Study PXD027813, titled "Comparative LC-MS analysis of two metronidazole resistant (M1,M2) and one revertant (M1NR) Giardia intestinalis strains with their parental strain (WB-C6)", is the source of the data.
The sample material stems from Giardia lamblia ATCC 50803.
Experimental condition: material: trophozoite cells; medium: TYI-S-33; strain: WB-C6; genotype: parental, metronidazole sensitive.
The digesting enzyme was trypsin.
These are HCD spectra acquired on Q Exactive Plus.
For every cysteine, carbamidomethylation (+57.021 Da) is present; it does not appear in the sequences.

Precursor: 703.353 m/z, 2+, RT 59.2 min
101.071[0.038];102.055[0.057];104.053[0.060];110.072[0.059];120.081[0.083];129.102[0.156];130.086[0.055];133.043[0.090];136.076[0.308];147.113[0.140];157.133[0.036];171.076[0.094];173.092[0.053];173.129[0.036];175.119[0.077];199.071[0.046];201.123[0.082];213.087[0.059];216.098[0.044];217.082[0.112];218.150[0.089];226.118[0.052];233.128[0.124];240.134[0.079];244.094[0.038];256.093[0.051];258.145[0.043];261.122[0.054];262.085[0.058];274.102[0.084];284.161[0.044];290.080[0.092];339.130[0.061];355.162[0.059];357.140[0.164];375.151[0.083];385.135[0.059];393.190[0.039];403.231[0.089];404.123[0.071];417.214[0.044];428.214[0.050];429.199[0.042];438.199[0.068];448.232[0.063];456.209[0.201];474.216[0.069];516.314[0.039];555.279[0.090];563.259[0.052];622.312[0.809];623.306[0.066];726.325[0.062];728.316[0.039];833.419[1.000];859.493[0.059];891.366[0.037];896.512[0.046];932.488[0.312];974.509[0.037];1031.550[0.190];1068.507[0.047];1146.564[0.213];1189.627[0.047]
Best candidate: TDGTVVPLTESMR 99%
Molecular formula: C58H100N16O22S
Calculated monoisotopic mass: 1404.6919 Da
Bond coverage: 7 of 12
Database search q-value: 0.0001
From protein: Plasma membrane calcium-transporting ATPase 2 (GL50803_0032658, A8B9U2)
Residues: 563-575
Organism: Giardia intestinalis
Observed mass: 1404.691 Da
Order not fixed by the main ion series: T1-D2, P7-E10, S11-M12
Labelled peaks: 175.119 is y1; 393.190 is y3; 833.419 is y7; 417.214 is y7(2+); 932.488 is y8; 1031.550 is y9; 1189.627 is y11; 217.082 is b2; 274.102 is b3; 375.151 is b4; 474.216 is b5; 199.071 is b2-H2O; 256.093 is b3-H2O; 357.140 is b4-H2O; 456.209 is b5-H2O; 555.279 is b6-H2O; 240.134 is int. GTV-H2O; 258.145 is int. GTV; 102.055 is E immonium; 104.053 is M immonium